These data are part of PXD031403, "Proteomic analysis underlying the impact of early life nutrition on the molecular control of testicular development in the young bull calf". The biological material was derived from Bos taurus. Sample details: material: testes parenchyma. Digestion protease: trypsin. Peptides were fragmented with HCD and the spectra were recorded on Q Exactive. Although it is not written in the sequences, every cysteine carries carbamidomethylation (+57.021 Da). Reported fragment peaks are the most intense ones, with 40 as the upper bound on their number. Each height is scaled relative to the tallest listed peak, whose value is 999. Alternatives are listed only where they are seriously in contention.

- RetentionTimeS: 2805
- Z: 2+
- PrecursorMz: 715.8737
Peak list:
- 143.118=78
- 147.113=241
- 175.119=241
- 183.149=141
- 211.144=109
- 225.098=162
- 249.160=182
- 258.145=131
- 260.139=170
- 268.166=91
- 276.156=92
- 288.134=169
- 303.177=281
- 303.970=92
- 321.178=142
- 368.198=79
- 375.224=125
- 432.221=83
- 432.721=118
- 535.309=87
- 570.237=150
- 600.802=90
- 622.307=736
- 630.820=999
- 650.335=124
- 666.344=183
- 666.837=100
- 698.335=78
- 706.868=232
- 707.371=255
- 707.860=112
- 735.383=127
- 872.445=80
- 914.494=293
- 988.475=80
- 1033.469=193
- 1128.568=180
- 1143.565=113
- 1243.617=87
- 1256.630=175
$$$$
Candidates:
  VAPLGEEFREGAR - very high
Modified residues: none
Molecular formula: C62H99N19O20
Precursor error: +1.0 ppm
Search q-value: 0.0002
Source protein: Apolipoprotein A-I (APOA1, P15497)
Species: Bos taurus
Observed mass: 1429.733 Da
Residues whose order the peaks leave open: L4-E6, F8-R9, G11-A12
Annotation: y1 +R 175.119, y3 +GA 303.177, y4 +E 432.221, y6 +FR 735.383, y6(2+) 368.198, y7(2+) +E 432.721, y11(2+) 630.820, y12(2+) +A 666.344, b3 +VAP 268.166, b10 1128.568, b12 +GA 1256.630, y9-NH3 1033.469, y11-NH3 1243.617, y11-NH3(2+) 622.307, a2 143.118, precursor-H2O(2+) 706.868, int(PL-CO) 183.149, int(PL) 211.144, precursor-H2O(2+) 13C 707.371